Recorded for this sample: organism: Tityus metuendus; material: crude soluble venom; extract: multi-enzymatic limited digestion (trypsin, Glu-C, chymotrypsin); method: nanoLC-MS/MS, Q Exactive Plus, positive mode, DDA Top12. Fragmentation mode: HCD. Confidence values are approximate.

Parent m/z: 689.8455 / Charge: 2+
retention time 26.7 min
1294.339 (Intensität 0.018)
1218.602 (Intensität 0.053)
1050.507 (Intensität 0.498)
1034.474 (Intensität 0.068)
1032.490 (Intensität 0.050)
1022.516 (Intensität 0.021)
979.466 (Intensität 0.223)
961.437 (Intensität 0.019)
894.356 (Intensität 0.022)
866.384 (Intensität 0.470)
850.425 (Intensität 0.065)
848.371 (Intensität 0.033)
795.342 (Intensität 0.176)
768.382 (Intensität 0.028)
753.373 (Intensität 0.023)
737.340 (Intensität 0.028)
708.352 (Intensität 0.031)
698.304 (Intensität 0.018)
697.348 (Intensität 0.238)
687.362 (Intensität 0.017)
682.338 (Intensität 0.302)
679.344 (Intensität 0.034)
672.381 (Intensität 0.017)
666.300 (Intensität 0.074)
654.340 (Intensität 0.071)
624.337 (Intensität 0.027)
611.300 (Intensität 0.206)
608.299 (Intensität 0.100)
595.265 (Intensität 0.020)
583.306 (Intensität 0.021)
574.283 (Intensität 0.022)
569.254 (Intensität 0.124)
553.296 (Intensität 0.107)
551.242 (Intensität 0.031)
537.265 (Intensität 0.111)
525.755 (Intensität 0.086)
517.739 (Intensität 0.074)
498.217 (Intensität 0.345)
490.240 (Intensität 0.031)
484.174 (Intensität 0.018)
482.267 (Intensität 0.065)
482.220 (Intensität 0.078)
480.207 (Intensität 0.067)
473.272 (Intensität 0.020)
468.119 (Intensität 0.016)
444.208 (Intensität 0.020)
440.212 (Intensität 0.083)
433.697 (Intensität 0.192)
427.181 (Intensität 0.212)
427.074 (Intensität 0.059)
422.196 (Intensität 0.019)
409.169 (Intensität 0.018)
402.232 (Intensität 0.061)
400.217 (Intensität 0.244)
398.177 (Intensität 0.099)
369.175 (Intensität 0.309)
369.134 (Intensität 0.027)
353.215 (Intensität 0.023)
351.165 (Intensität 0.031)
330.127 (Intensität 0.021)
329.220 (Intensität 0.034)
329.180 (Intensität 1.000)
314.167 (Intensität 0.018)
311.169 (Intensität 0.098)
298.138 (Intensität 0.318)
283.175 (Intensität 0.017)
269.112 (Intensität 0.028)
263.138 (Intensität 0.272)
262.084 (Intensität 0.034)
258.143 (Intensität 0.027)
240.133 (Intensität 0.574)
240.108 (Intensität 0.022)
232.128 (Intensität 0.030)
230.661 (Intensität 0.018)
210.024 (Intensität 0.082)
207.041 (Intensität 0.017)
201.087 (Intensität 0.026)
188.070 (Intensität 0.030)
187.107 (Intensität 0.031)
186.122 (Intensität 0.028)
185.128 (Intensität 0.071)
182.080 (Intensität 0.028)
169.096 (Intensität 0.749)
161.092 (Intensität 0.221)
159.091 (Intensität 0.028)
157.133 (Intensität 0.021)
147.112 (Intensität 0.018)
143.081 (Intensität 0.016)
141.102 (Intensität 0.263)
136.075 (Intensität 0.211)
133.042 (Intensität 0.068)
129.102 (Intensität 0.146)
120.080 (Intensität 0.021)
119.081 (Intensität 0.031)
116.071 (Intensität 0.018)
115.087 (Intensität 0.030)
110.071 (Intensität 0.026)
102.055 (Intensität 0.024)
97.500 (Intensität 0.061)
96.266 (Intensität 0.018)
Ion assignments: {"imm. E": 102.055, "y2-H2O": 143.081, "a2": 157.133, "y2": 161.092, "b2": 185.128, "y3": 232.128, "internal-APA": 240.133, "internal-PAE": 298.138, "y4-H2O": 311.169, "y4": 329.180, "internal-AEE": 330.127, "b4": 353.215, "internal-APAE": 369.175, "y5": 400.217, "internal-PAEE": 427.181, "internal-PAEEA": 498.217, "internal-PAEAPA": 537.265, "a6": 583.306, "b6": 611.300, "a7": 654.340, "y8-H2O": 679.344, "b7": 682.338, "y8": 697.348, "y9": 768.382, "b9": 850.425, "b10": 979.466, "a11": 1022.516, "b11-H2O": 1032.490, "b11": 1050.507, "b13": 1218.602}
Sequences that fit:
- LAPAEEAPAEAPAAA, probability 99%
Formula: C60H95N15O22
Order taken from the database: L1-A2, P3-A4, P8-A9